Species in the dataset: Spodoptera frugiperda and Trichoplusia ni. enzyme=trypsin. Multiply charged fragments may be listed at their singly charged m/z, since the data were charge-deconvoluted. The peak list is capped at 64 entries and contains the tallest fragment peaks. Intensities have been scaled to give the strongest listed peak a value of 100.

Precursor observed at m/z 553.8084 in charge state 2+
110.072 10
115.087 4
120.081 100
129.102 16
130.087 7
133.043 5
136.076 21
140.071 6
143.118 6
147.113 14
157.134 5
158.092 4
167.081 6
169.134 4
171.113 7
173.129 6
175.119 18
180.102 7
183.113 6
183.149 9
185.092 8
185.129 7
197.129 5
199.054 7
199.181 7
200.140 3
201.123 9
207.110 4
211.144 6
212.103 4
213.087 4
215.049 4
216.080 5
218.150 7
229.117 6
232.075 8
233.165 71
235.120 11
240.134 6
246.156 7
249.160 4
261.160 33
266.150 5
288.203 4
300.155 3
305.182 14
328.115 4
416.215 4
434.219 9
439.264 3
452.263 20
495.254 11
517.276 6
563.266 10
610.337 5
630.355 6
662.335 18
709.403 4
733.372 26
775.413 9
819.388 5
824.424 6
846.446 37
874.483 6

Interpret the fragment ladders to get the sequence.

The neutral mass calculated from the precursor m/z 553.8084 and charge 2+ is 1105.602 Da.

y series (read from the C-terminus; start 19.018, water plus a proton):
y1 147.113: +128.095 = K
y2 218.150: +71.037 = A
y3 305.182: +87.032 = S
y5 563.266: +258.084 = a mass that would fit E + E
y6 662.335: +99.069 = V
y7 733.372: +71.037 = A
From the last y ion to the intact peptide (MH+): 373.24 = an unresolved gap

These steps get as far as (373.24 Da)AV(258.084 Da)SAK, leaving the gaps open.

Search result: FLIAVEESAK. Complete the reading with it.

373.24: FLI, 373.237 by calculation
258.084: EE, 258.085 by calculation
Its calculated mass is 1105.602 Da, and the precursor gives 1105.602.

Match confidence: confident, 99%
Fragment annotation:
147.113 → y1
218.150 → y2
305.182 → y3
563.266 → y5
662.335 → y6
733.372 → y7
261.160 → b2
129.102 → y1-H2O
130.087 → y1-NH3
200.140 → y2-H2O
201.123 → y2-NH3
416.215 → y4-H2O
233.165 → a2
143.118 → int AV-CO
157.134 → int IA-CO
171.113 → int AV
185.129 → int IA
229.117 → int VE
300.155 → int AVE
120.081 → Imm-F